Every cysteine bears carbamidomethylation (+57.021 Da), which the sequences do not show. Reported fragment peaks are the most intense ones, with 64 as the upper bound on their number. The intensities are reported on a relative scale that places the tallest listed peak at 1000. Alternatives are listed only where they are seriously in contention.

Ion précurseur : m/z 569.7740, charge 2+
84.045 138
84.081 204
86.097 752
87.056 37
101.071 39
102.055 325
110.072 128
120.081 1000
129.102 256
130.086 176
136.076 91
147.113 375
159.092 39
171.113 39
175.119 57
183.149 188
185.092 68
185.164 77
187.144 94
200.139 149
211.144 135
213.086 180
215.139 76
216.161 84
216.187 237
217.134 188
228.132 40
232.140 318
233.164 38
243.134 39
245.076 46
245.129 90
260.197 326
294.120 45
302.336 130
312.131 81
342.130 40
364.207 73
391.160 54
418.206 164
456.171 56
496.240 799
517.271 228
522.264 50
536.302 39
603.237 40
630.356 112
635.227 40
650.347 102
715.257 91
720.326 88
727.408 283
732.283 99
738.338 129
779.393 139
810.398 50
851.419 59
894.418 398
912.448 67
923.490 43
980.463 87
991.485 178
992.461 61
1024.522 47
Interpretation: FPDENFEIK - secure
PTMs: none; Molecular formula: C53H75N11O17; Share of listed intensity explained: 63%; Cleavages seen: 7 of 8; Order taken from the database: F6-E7
Peaks accounted for: y(1) +K at 147.113, y(2) +I at 260.197, y(4) +FE at 536.302, y(5) +N at 650.347, y(6) +E at 779.393, y(7) +D at 894.418, y(8) +P at 991.485, y(8)^2 at 496.240, b(2) +FP at 245.129, b(5) +DEN at 603.237, y(1)-H2O at 129.102, y(1)-NH3 at 130.086, a(2) at 217.134, int(PD-CO) at 185.092, int(PD) at 213.086, int(EI-CO) at 215.139, int(EI) at 243.134, int(DE) at 245.076, int(PDE) at 342.130, int(ENF) at 391.160, int(PDEN) at 456.171, int(PDENFE) at 732.283, E-H2O immonium at 84.045, K-NH3 immonium at 84.081, L/I immonium at 86.097, N immonium at 87.056, E immonium at 102.055, F immonium at 120.081

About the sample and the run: The sample analysed here came from Giardia duodenalis assemblage B. Sample conditions: strain: WBC6; material: trophozoites; genotype: wild type (untransfected); medium: modified TYI-S-33. Proteins were proteolysed with trypsin. The peptide ions were fragmented by HCD; the mass spectrometer was Q Exactive HF.